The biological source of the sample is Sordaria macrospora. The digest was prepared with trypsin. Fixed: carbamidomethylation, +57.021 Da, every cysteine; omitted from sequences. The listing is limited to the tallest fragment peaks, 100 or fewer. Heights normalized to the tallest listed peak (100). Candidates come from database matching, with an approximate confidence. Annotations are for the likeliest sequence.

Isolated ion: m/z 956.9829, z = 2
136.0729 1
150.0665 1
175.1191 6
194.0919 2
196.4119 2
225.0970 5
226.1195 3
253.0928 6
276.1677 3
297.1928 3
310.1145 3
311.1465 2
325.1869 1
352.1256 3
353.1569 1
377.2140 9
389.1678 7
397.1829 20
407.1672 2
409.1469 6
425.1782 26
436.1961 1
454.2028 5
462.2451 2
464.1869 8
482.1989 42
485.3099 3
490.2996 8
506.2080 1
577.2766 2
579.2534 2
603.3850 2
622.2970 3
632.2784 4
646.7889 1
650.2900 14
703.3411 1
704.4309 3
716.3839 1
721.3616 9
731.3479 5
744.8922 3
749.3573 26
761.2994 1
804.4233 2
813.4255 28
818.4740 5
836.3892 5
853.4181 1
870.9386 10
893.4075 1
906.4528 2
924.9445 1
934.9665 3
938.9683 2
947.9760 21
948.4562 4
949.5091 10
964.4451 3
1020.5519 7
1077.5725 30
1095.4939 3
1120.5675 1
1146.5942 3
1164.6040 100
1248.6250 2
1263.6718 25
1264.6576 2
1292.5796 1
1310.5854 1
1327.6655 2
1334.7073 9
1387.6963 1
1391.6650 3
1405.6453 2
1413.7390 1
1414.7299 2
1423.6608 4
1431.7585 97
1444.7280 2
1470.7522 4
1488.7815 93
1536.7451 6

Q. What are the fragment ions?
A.
y1+ 175.1191
y2+ 276.1677
y3+ 377.2140
y4+ 490.2996
y5+ 603.3850
y6+ 704.4309
y7+ 818.4740
y8+ 949.5091
y9+ 1020.5519
y10+ 1077.5725
y11+ 1164.6040
y12+ 1263.6718
y13+ 1334.7073
y14+ 1431.7585
y14++ 716.3839
y15+ 1488.7815
y15++ 744.8922
y16++ 813.4255
y17++ 870.9386
y18++ 906.4528
b4+ 425.1782
b5+ 482.1989
b6+ 579.2534
b7+ 650.2900
b8+ 749.3573
b9+ 836.3892
b10+ 893.4075
b11+ 964.4451
b12+ 1095.4939
b14+ 1310.5854
b15+ 1423.6608
b16+ 1536.7451
y11-H2O+ 1146.5942
y14-H2O+ 1413.7390
y14-NH3+ 1414.7299
y16-H2O++ 804.4233
b4-H2O+ 407.1672
b5-H2O+ 464.1869
b7-H2O+ 632.2784
b8-H2O+ 731.3479
b14-H2O+ 1292.5796
b14-H2O++ 646.7889
b15-H2O+ 1405.6453
a4+ 397.1829
a5+ 454.2028
a7+ 622.2970
a8+ 721.3616
precursor-H2O++ 947.9760
int(DH-CO) 225.0970
int(GPA) 226.1195
int(DH) 253.0928
int(DHG) 310.1145
int(GPAV) 325.1869

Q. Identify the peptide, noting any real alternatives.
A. TADHGPAVSGAMNTIITTR (almost certain)